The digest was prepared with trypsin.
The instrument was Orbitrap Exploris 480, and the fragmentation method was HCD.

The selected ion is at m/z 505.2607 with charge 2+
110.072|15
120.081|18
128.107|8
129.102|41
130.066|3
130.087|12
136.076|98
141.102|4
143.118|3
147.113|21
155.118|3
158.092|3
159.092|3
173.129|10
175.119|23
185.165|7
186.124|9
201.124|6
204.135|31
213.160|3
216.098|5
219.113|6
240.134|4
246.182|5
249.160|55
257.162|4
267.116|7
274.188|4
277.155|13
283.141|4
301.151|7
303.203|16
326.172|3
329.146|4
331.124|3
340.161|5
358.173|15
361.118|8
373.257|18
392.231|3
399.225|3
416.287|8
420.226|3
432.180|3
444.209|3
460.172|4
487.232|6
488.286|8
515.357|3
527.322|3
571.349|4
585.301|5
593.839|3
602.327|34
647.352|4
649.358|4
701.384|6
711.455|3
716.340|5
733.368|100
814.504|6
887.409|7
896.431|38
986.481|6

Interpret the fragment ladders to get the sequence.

The precursor ion at m/z 505.2607 carries charge 2+, so its neutral mass is 1008.507 Da.

Beginning at water plus a proton (19.018), read the y ions from the C-terminus:
y1 175.119: +156.101 = R
y2 274.188: +99.069 = V
y3 373.257: +99.069 = V
y4 488.286: +115.029 = D
y5 602.327: +114.041 = N
y6 733.368: +131.041 = M
y7 896.431: +163.063 = Y
Interval from the last y ion to the full peptide (MH+): 113.08 = L/I

It matches LYMNDVVR, which is 1008.506 Da by calculation. Telling L from I takes more than these masses.

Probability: 99%
Labelled peaks: 136.076 [immonium Y]; 158.092 [y1-NH3]; 175.119 [y1]; 249.160 [a2]; 257.162 [y2-NH3]; 274.188 [y2]; 277.155 [b2]; 329.146 [int(NDV)]; 361.118 [int(MND)]; 373.257 [y3]; 488.286 [y4]; 585.301 [y5-NH3]; 602.327 [y5]; 716.340 [y6-NH3]; 733.368 [y6]; 896.431 [y7]
Likely interfering peptide: LSQDEKADLVIVGK (3+, m/z 505.62): 147.113 [y1]; 201.124 [b2]; 204.135 [y2]; 303.203 [y3]; 416.287 [y4]; 444.209 [b4]; 515.357 [y5]; 814.504 [y8]; 887.409 [b8]